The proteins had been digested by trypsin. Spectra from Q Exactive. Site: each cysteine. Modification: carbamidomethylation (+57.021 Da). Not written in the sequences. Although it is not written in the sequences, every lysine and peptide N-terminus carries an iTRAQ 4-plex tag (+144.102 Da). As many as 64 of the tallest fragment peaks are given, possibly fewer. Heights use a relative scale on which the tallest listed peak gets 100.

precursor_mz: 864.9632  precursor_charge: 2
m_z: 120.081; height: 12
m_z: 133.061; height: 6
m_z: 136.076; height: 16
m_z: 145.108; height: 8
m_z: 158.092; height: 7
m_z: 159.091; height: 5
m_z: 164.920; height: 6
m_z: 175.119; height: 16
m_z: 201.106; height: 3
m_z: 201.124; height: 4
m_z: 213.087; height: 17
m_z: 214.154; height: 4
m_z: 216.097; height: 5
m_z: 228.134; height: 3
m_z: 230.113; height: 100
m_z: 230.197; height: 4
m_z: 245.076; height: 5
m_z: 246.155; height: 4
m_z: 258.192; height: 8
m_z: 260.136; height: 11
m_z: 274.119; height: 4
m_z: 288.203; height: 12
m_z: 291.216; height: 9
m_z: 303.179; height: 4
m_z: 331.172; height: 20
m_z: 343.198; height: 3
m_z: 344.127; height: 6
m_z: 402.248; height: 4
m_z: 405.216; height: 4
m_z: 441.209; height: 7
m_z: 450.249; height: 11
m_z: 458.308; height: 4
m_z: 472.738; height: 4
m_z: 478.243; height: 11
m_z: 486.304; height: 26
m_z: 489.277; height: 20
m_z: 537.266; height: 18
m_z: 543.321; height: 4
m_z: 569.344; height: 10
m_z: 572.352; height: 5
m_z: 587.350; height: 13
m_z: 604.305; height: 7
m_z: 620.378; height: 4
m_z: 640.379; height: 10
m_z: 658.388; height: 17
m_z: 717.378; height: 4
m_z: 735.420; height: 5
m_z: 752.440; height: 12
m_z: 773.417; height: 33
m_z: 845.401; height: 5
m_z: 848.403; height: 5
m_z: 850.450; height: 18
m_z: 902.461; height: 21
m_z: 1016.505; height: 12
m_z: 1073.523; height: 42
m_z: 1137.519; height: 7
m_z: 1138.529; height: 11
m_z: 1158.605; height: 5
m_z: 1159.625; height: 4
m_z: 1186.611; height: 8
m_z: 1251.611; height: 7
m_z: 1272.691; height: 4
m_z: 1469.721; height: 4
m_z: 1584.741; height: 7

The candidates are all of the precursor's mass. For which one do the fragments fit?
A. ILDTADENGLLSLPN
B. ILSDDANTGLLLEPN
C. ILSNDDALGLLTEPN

A = ILDTADENGLLSLPN. Tally of matched b and y ions: 13 for A, 4 for B and 5 for C.

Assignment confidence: 99%
Marked peaks:
mz,ion
133.061,y1
145.108,whole tag
201.124,internal-LS
213.087,y2-NH3
230.113,y2
230.197,a1
245.076,internal-DE
258.192,b1
343.198,y3
458.308,a3
486.304,b3
543.321,y5
569.344,b4-H2O
587.350,b4
640.379,b5-H2O
658.388,b5
773.417,b6
902.461,b7
1016.505,b8
1073.523,b9
1186.611,b10